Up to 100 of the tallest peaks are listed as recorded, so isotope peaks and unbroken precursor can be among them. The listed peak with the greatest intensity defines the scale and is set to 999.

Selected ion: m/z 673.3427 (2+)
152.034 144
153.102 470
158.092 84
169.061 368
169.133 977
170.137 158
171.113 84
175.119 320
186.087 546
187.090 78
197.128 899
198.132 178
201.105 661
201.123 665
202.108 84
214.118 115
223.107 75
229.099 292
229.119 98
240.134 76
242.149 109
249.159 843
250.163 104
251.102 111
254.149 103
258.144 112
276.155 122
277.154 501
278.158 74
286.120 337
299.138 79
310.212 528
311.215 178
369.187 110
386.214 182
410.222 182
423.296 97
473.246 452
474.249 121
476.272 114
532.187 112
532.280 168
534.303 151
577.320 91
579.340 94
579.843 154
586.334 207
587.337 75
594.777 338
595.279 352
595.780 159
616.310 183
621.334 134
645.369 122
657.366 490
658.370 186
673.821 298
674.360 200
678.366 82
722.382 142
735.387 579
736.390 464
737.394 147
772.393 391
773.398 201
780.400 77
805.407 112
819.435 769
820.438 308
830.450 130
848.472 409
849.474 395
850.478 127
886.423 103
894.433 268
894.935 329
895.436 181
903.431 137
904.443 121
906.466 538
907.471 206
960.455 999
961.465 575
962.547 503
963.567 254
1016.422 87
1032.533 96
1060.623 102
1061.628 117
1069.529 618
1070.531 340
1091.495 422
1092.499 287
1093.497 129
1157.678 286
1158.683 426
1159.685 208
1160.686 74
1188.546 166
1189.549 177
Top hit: LYYSPTSPYVR (99%)
Mods: none | Error: -0.4 ppm | Matched intensity: 20% | Bonds covered: 7 of 10 | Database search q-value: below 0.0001 | From protein: Glutathione S-transferase family protein (SPO0270, Q5LX57) | Species: Ruegeria pomeroyi
Annotation:
mz,ion
175.119,y1
534.303,y4
621.334,y5
722.382,y6
819.435,y7
410.222,y7++
906.466,y8
1069.529,y9
277.154,b2
158.092,y1-NH3
249.159,a2
250.163,a2 13C
278.158,b2 13C
820.438,y7 13C
907.471,y8 13C
1070.531,y9 13C
Probably mixed in: GVPMGMDAISPNR, 2+, precursor 672.82. Ions: b3 254.149, y3 386.214, y4 473.246, y5 586.334, y6 657.366, y7 772.393, y8 903.431, y9 960.455, y10 1091.495, y11 1188.546

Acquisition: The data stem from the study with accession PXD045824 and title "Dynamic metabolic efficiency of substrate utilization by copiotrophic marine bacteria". Organisms in this study: Alteromonas macleodii and Ruegeria pomeroyi DSS-3. Recorded for this sample: strain: DSS-3; material: cells; medium: acetate. Protease: trypsin. The spectra were recorded on Orbitrap Fusion.